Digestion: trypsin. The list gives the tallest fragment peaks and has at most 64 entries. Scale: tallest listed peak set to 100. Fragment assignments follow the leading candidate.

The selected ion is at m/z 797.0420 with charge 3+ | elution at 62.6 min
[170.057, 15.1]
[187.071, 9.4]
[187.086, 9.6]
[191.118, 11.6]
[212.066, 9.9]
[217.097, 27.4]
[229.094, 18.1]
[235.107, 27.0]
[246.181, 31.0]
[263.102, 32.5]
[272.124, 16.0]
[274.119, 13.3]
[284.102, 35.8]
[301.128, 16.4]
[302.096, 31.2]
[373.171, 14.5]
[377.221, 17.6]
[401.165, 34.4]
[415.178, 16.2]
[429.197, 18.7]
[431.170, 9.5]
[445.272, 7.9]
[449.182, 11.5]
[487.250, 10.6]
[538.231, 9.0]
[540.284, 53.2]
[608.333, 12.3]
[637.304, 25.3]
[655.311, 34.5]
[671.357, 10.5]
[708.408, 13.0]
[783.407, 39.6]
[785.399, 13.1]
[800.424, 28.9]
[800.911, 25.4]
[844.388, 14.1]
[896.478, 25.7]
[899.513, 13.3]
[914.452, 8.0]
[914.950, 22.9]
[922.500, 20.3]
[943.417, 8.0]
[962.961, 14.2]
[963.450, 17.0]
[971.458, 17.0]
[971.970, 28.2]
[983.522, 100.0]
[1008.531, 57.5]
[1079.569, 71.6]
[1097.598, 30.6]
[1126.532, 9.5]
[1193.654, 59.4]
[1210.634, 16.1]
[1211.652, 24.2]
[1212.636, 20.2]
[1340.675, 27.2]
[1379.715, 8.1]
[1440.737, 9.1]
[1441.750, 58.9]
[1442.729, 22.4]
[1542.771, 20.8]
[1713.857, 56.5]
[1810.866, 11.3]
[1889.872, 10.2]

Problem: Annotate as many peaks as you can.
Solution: 246.181 -> y2, 377.221 -> y3, 540.284 -> y4, 655.311 -> y5, 783.407 -> y6, 983.522 -> y8, 1440.737 -> y12, 263.102 -> b2, 449.182 -> b3, 637.304 -> y5-H2O, 1079.569 -> y9-NH3, 431.170 -> b3-H2O, 235.107 -> a2, 538.231 -> int KDYM

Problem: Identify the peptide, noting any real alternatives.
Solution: FDWNNNGTTENISIKDYMVK
Match confidence: very high

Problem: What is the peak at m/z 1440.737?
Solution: Ion y12 is the peak at m/z 1440.737: the last 12 residues (TENISIKDYMVK), charge 1+.

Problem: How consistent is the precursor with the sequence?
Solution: The deviation from the calculated m/z of 797.0425 is -0.6 ppm.